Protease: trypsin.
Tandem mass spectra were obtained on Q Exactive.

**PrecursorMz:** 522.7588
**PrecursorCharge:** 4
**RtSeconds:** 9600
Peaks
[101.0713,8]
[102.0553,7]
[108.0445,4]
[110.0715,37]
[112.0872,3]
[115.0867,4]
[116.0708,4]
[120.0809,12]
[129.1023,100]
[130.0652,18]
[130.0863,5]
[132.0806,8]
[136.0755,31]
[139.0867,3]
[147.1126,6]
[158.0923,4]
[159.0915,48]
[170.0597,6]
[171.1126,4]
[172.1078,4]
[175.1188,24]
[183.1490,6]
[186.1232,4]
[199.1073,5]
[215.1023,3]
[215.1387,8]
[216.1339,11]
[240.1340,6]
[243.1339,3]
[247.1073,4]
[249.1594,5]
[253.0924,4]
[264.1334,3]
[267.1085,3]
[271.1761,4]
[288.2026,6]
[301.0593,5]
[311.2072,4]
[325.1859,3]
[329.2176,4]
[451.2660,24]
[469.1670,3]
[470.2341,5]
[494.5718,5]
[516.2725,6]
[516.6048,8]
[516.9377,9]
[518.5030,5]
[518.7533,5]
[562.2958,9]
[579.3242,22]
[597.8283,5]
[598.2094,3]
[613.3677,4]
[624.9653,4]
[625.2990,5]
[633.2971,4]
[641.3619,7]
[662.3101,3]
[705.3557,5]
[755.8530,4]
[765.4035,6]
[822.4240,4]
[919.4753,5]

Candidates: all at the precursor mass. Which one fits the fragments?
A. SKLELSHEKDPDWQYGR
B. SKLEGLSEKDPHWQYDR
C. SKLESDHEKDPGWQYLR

C
Per candidate, the matched b and y ions number 4 for A, 4 for B and 11 for C.

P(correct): 0.99
Annotated peaks: 175.1188 (y1), 288.2026 (y2), 451.2660 (y3), 579.3242 (y4), 765.4035 (y5), 822.4240 (y6), 919.4753 (y7), 624.9653 (y15+++), 216.1339 (b2), 329.2176 (b3), 662.3101 (b12++), 158.0923 (y1-NH3), 271.1761 (y2-NH3), 562.2958 (y4-NH3), 199.1073 (b2-NH3), 311.2072 (b3-H2O), 518.7533 (b9-H2O++), 518.5030 (p-NH3++++), 215.1387 (internal-LE-CO), 243.1339 (internal-LE), 253.0924 (internal-DH), 267.1085 (internal-HE), 469.1670 (internal-ESDH), 101.0713 (imm. Q), 102.0553 (imm. E), 110.0715 (imm. H), 112.0872 (imm. R-NH3), 136.0755 (imm. Y), 159.0915 (imm. W), 625.2990 (y15+++ isotope)